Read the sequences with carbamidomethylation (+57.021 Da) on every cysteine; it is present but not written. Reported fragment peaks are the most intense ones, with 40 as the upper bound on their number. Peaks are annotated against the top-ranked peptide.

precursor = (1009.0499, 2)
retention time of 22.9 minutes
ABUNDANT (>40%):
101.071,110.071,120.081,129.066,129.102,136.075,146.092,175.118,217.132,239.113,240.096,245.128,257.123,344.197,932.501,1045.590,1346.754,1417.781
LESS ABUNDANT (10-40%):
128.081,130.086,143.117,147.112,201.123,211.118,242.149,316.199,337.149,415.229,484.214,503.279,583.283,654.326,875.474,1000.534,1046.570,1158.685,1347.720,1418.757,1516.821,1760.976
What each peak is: 147.11 y1; 875.47 y8; 932.50 y9; 1045.59 y10; 1158.69 y11; 1346.75 y13; 1417.78 y14; 1760.98 y17; 257.12 b2; 129.10 y1-H2O; 130.09 y1-NH3; 239.11 b2-H2O; 240.10 b2-NH3; 337.15 b3-NH3; 484.21 b4-NH3; 583.28 b5-NH3; 654.33 b6-NH3; 101.07 a1; 1000.53 prec-NH3^2; 129.07 internal GA; 217.13 internal PF-CO; 242.15 internal QL; 245.13 internal PF; 344.20 internal PFV; 415.23 internal PFVA; 120.08 immonium F
Best hit: QQPFVASTLLGATSVEQLK
How sure: 0.45
Competing matches: QQPFVASTLLGATTVDQLK, 0.45
More than one sequence is compatible with the scan.
Precursor neutral mass: 2016.085 Da

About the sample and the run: The digest was prepared with trypsin. Fragment spectra were generated by HCD and measured on Q Exactive HF.